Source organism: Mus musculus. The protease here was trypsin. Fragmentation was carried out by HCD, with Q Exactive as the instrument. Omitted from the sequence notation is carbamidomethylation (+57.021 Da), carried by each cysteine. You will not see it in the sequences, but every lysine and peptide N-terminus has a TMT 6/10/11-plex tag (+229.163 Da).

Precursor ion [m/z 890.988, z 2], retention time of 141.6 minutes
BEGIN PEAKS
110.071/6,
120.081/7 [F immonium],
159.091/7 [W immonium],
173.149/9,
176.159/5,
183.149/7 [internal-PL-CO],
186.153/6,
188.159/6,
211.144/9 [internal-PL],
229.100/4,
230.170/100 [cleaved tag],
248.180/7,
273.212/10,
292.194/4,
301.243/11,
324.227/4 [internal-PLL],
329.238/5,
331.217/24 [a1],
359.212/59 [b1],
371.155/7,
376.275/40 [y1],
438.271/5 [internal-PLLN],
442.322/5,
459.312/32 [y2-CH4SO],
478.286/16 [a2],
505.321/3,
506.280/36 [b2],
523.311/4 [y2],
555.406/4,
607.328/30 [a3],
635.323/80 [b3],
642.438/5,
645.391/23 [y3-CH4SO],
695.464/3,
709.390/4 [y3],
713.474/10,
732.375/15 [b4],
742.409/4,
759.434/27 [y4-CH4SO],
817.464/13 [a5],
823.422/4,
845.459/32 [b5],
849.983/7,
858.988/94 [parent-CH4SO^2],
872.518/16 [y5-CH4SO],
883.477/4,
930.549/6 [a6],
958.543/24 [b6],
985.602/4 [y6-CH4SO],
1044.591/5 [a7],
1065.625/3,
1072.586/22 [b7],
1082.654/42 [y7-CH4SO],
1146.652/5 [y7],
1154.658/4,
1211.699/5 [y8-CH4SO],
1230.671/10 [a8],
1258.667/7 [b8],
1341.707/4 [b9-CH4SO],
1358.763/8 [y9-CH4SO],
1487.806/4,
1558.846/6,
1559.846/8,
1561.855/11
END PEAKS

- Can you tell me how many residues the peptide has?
  The peptide is 10 residues long.

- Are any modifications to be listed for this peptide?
  Yes, this peptide has oxidation on M9.

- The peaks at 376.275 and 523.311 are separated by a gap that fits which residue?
  The residue mass of methionine (M) with oxidation is 147.035, which matches the gap of 147.036.

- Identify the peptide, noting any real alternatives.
  EFEPLLNWM[Oxidation]K, 0.99

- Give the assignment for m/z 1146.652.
  The identity of the m/z 1146.652 peak is y7: the last 7 residues (PLLNWMK), charge 1+.

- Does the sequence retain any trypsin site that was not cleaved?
  None were missed.